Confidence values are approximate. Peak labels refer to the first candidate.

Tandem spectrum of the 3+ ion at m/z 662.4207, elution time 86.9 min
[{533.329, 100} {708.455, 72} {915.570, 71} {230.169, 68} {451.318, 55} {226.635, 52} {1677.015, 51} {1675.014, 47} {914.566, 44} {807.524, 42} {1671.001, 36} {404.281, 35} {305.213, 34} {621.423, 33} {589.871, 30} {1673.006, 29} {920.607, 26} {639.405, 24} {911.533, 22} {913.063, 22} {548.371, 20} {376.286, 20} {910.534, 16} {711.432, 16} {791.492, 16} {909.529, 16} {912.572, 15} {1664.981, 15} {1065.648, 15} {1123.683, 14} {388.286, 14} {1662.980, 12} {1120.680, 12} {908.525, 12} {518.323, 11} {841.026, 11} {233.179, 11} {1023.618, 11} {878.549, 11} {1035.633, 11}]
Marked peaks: 451.318 = y1 +K(tmtpro), 621.423 = y3 +GL, 708.455 = y4 +S, 807.524 = y5 +V, 920.607 = y6 +I, 1035.633 = y7 +D, 791.492 = y9++ +NK(tmtpro), 404.281 = b1 +(tmtpro)-V, 518.323 = b2 +N, 1065.648 = b4 +K(tmtpro)D, 533.329 = b4++, 589.871 = b5++ +I, 639.405 = b6++ +V, 711.432 = b8++ +SG, 376.286 = a1, 305.213 = tag ion
Sequence: (tmtpro)-VNK(tmtpro)DIVSGLK(tmtpro) - 99%
PTMs: a TMTpro tag on the N-terminus, a TMTpro tag on K3 and a TMTpro tag on K10; Error: -5.0 ppm; Protein: Rho GDP-dissociation inhibitor 2 (Arhgdib, Q61599); Order taken from the database: none

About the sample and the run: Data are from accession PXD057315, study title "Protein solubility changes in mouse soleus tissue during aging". Species of origin: Mus musculus. Sample conditions: run type: fraction series; material: soleus muscle; fraction: 30. The proteins underwent trypsin digestion. Spectra from Orbitrap Exploris 480, fragmentation method HCD.